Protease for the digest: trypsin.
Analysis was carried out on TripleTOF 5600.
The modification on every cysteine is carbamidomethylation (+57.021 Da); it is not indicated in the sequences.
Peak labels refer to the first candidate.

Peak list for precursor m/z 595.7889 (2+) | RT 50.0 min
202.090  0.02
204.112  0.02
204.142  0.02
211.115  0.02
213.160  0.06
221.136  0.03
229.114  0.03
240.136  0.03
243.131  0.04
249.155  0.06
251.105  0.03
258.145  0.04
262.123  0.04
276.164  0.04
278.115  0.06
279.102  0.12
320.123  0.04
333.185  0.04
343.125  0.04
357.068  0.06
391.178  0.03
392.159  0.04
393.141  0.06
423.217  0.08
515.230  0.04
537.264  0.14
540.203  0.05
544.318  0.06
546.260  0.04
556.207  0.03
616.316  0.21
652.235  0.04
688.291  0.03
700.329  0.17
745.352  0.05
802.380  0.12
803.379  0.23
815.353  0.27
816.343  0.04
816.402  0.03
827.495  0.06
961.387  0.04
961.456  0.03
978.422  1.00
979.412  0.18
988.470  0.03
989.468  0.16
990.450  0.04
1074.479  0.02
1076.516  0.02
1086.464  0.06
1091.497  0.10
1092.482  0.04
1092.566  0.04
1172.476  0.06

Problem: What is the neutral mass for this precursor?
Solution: The m/z less the proton mass (1.00728), all multiplied by 2, is 1189.563 Da.

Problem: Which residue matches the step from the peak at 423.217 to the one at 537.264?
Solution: The two peaks differ by 114.047; this matches asparagine (N), residue mass 114.043.

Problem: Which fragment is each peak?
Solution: 423.217 (y3), 537.264 (y4), 700.329 (y5), 815.353 (y6), 978.422 (y7), 1091.497 (y8), 546.260 (y8²⁺), 213.160 (b2), 258.145 (y2-H2O), 961.387 (y7-NH3), 1074.479 (y8-NH3), 278.115 (internal-YN), 393.141 (internal-DYN), 540.203 (internal-DYNF)

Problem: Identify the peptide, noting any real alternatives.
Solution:
#1 VLYDYNFEK (99%)